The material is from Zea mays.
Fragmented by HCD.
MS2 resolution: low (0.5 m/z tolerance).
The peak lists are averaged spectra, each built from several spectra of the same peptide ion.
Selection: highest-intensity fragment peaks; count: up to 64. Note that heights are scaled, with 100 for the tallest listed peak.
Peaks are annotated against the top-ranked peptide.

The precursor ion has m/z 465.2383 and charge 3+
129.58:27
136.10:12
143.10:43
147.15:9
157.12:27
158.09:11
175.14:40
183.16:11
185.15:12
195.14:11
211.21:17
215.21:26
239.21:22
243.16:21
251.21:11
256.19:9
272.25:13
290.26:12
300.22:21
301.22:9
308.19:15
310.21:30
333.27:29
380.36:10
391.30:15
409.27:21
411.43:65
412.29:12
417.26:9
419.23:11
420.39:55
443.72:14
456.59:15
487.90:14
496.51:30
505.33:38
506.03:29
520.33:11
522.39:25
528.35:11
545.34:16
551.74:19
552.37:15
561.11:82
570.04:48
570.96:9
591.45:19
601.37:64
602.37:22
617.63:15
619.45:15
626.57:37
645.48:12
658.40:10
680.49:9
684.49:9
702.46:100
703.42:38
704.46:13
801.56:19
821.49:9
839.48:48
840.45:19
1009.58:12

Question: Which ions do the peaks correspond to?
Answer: 175.14 = y1+ +R, 333.27 = y3+ +GT, 601.37 = y5+ +HM, 702.46 = y6+ +T, 839.48 = y7+ +H, 420.39 = y7++, 1009.58 = y9+ +GL, 505.33 = y9++, 570.04 = y10++ +E, 626.57 = y11++ +L, 143.10 = b2+ +AA, 256.19 = b3+ +L, 411.43 = y7-H2O++, 522.39 = b10-H2O++, 602.37 = y5+ M+1, 703.42 = y6+ M+1, 840.45 = y7+ M+1

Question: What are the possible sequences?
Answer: AALEGLHTHMGTR
Est. probability: 99%

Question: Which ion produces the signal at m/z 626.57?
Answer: Ion y11++ is the peak at m/z 626.57: the last 11 residues (LEGLHTHMGTR), charge 2+.

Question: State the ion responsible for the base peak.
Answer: mz=702.46; ion=y6+; description=the last 6 residues (THMGTR), charge 1+